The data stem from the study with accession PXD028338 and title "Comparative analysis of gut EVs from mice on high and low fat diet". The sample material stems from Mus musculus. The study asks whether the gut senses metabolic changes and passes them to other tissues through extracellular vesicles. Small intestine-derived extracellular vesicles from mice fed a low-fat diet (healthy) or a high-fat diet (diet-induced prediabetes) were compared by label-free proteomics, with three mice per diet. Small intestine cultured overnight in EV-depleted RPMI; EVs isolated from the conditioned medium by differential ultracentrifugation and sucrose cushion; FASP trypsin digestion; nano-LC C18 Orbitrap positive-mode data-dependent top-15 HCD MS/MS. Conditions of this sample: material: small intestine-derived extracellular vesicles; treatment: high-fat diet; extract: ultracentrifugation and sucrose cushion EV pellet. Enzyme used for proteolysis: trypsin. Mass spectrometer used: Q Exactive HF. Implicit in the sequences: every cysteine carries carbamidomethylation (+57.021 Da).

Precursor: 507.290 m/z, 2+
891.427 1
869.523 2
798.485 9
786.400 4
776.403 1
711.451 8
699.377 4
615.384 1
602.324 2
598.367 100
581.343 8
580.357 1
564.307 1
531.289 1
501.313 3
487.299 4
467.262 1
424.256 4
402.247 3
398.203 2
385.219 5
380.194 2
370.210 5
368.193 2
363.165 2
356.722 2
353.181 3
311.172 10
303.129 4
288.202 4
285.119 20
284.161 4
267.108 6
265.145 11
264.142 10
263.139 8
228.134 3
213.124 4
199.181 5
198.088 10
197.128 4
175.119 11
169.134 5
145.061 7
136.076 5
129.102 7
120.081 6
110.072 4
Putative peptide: GSASIPVNLR
Est. probability: 99%
Calculated mass: 1012.5665 Da; Backbone bonds with an ion: 8 of 9; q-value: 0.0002; Source protein: Glutamyl aminopeptidase (Enpep, P16406); Location: 765-774; Order taken from the database: G1-S2
Peak annotations: y5 at 598.367, b4-H2O at 285.119, y1 at 175.119, internal PVN at 311.172, b3-H2O at 198.088, y7 at 798.485, y6 at 711.451, y5-NH3 at 581.343, b2 at 145.061, y3-NH3 at 385.219, internal PV-CO at 169.134, internal PV at 197.128, b4 at 303.129, internal IPVN at 424.256, y2 at 288.202, internal NL at 228.134, y3 at 402.247, y4 at 501.313, y8 at 869.523, b5-H2O at 398.203